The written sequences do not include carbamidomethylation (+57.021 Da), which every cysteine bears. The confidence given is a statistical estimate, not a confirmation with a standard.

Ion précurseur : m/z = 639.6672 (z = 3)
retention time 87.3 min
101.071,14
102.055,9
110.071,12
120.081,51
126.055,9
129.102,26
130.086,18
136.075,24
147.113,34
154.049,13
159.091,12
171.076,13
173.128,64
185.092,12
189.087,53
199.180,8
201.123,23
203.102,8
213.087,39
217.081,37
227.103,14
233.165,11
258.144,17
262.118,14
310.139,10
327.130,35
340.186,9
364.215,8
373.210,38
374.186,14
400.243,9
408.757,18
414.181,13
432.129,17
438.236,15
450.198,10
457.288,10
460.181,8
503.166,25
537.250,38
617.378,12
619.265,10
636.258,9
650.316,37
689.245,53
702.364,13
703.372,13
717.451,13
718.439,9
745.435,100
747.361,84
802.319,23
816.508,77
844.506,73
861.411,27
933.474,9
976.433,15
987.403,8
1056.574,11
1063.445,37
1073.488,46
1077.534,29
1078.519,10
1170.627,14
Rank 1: FLRLSQVPDNPPDYQK (firm)
Modified residues: none
Chemical formula: C87H133N23O26
Error: +0.3 ppm
Source protein: Lanosterol synthase (LSS, P48449)
Protein positions: 417-432
Annotation: Q immonium (101.071); F immonium (120.081); y1-H2O (129.102); y1-NH3 (130.086); Y immonium (136.075); y1 (147.113); int. LS-CO (173.128); int. PD-CO (185.092); int. LS (201.123); int. PD (213.087); a2 (233.165); y2-NH3 (258.144); int. PPD (310.139); int. PDN (327.130); b6-H2O++ (364.215); y6++ (374.186); y3 (438.236); y9++ (537.250); b5 (617.378); int. PDNPPD (636.258); y5 (650.316); b6 (745.435); y6 (747.361); a7 (816.508); b7 (844.506); y7 (861.411); y8 (976.433); b9 (1056.574); y9 (1073.488); b10 (1170.627)

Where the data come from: The analysed material came from Homo sapiens. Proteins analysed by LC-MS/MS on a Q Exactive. Recorded for this sample: method: Q Exactive, LC-MS/MS. Fragmentation technique: HCD.